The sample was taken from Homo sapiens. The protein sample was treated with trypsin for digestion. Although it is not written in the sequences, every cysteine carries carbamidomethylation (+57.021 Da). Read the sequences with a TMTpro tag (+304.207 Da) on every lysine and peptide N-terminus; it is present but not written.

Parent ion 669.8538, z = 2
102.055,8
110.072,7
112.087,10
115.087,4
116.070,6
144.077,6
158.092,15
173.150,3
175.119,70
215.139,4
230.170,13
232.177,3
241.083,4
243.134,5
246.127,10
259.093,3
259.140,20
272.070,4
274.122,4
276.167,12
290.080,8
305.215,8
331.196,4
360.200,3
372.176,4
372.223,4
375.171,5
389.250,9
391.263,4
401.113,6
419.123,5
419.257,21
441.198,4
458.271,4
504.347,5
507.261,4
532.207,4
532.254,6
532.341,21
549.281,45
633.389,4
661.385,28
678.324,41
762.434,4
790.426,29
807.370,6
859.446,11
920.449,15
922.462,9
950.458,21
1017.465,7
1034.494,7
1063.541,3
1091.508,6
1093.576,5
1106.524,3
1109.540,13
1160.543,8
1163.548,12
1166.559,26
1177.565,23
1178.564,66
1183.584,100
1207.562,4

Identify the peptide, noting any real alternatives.
NLEECITR
Est. probability: 99%

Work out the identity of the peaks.
mz,ion
175.119,y1
276.167,y2
389.250,y3
549.281,y4
678.324,y5
807.370,y6
920.449,y7
419.257,b1
532.341,b2
661.385,b3
790.426,b4
950.458,b5
1063.541,b6
158.092,y1-NH3
259.140,y2-NH3
372.223,y3-NH3
532.254,y4-NH3
391.263,a1
504.347,a2
633.389,a3
762.434,a4
922.462,a5
215.139,int(IT)
241.083,int(EE-H2O)
243.134,int(LE)
246.127,int(CI-CO)
259.093,int(EE)
272.070,int(EC-H2O)
274.122,int(CI)
290.080,int(EC)
372.176,int(LEE)
375.171,int(CIT)
401.113,int(EEC-H2O)
419.123,int(EEC)
532.207,int(LEEC)
102.055,Imm-E
112.087,Imm-R-NH3
305.215,whole tag

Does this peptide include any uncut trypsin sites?
No site was missed.

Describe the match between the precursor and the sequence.
Theoretical m/z = 669.8540, thus error = -0.3 ppm.

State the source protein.
LINE-1 retrotransposable element ORF1 protein (L1RE1, Q9UN81), residues 72 to 79.

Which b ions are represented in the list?
b1, b2, b3, b4, b5 and b6.